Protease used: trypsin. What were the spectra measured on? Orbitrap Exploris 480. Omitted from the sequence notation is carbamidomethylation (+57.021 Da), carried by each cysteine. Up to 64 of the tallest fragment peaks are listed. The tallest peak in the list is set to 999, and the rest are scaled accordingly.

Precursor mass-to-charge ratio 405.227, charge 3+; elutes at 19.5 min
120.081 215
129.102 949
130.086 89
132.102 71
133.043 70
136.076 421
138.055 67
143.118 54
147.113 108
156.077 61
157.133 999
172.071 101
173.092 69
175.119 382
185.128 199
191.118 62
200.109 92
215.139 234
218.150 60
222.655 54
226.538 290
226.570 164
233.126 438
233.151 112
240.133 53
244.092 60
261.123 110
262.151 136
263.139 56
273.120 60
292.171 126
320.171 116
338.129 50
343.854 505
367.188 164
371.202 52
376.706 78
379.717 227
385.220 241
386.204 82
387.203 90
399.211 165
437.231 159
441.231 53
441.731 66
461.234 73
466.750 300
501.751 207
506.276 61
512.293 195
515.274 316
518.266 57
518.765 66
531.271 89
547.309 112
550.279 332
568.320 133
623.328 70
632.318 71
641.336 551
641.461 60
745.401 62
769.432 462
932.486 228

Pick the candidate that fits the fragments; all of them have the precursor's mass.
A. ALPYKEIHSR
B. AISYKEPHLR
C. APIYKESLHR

A, namely ALPYKEIHSR. Counting the matched b and y ions gives 12 for A, 3 for B and 7 for C.

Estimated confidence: 99%
Annotated peaks: 136.076 imm Y, 157.133 a2, 175.119 y1, 185.128 b2, 200.109 y3(2+), 233.126 internal PY-28, 261.123 internal PY, 262.151 y2, 343.854 y8(3+), 376.706 y6-17(2+), 385.220 y6(2+), 399.211 y3, 466.750 y7(2+), 506.276 y8-18(2+), 512.293 y4, 515.274 y8(2+), 623.328 y5-18, 641.336 y5, 769.432 y6, 932.486 y7